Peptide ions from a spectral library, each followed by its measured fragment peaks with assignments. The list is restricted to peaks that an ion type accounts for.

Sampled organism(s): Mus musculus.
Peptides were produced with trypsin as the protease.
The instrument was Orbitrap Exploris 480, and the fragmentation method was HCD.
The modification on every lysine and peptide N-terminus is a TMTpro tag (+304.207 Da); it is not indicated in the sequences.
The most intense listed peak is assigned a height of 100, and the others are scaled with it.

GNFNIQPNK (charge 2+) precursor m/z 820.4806
262.121 2 NF internal
305.216 12 tag ion
362.238 7 b1
448.287 2 a2
451.323 21 y1
476.281 13 b2
548.339 2 y2-NH3
565.367 9 y2
595.357 10 a3
623.352 13 b3
644.408 2 y3-H2O
645.392 3 y3-NH3
662.420 100 y3
709.401 8 a4
720.368 3 b4-NH3
737.395 53 b4
772.468 10 y4-H2O
773.452 19 y4-NH3
790.480 9 y4
811.968 6 precursor-NH3++
822.485 14 a5
850.480 36 b5
903.567 5 y5
950.545 8 a6
960.524 2 b6-H2O
961.512 8 b6-NH3
978.540 47 b6
1017.609 6 y6
1189.641 2 b8
Confidence in the match: very strong, 99%

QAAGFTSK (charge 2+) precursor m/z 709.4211
305.216 61 tag ion
405.281 24 a1
433.276 73 b1
451.324 100 y1
476.320 19 a2
504.315 74 b2
538.357 38 y2
575.350 36 b3
632.377 30 b4
639.405 45 y3
700.913 16 precursor-NH3++
701.414 19 precursor-NH3++ M+1
751.449 23 a5
779.443 57 b5
843.498 36 y5
880.492 16 b6
914.534 43 y6
967.521 22 b7
985.570 41 y7
Confidence in the match: very strong, 99%

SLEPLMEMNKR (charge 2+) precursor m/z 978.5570
158.094 7 y1-NH3
175.120 60 y1
305.216 48 tag ion
364.255 9 a1
392.249 52 b1
477.340 7 a2
487.323 7 b2-H2O
505.335 27 b2
606.385 11 a3
634.378 46 b3
661.873 10 y8++
852.510 21 y4
969.555 15 precursor-H2O++
970.053 26 precursor-NH3++
981.555 8 y5
1112.599 7 y6
1305.715 13 y8-NH3
1322.734 100 y8
1451.787 24 y9
1564.866 18 y10
Confidence in the match: very strong, 99%